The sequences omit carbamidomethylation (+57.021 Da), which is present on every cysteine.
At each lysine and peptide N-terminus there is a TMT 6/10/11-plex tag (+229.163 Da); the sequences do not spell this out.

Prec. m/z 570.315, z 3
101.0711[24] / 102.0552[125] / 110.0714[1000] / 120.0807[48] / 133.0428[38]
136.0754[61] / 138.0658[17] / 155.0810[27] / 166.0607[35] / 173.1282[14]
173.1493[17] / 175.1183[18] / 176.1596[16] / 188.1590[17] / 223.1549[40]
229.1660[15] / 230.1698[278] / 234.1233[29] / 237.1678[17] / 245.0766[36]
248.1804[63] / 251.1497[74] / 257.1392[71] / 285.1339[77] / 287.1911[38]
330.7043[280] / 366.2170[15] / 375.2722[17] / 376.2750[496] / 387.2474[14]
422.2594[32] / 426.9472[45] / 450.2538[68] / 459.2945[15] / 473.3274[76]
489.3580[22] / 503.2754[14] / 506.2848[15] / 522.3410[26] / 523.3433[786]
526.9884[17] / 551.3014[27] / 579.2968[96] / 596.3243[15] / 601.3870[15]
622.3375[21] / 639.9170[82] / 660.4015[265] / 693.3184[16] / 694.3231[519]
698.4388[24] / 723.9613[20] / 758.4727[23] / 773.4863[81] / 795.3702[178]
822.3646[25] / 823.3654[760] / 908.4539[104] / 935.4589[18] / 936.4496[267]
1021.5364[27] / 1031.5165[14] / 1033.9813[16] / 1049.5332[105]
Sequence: GYEDEILHFK (confidence 99%)
Mods: only the fixed ones
Formula: C74[13C]8H123N15[15N]2O22
Cleavages seen: 9 of 9
Observed mass: 1707.923 Da
Residues the ladder does not order: none
Fragment matches: [(376.2750, "y1+"), (523.3433, "y2+"), (660.4015, "y3+"), (330.7043, "y3++"), (773.4863, "y4+"), (387.2474, "y4++"), (287.1911, "b1+"), (450.2538, "b2+"), (579.2968, "b3+"), (694.3231, "b4+"), (823.3654, "b5+"), (936.4496, "b6+"), (1049.5332, "b7+"), (1031.5165, "b7-H2O+"), (422.2594, "a2+"), (551.3014, "a3+"), (795.3702, "a5+"), (908.4539, "a6+"), (1021.5364, "a7+"), (223.1549, "internal LH-CO"), (245.0766, "internal ED"), (251.1497, "internal LH"), (257.1392, "internal HF-CO"), (285.1339, "internal HF"), (102.0552, "imm. E"), (110.0714, "imm. H"), (120.0807, "imm. F"), (136.0754, "imm. Y"), (230.1698, "whole tag")]

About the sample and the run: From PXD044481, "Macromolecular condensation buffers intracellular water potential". The sample material stems from Mus musculus. Sample details: material: primary lung fibroblasts; tmt channels: control, hypoosmotic, hyperosmotic, low temperature, high temperature (duplicates) mixed in one run. Protease: trypsin. For these measurements the instrument was Q Exactive and fragmentation was done by HCD.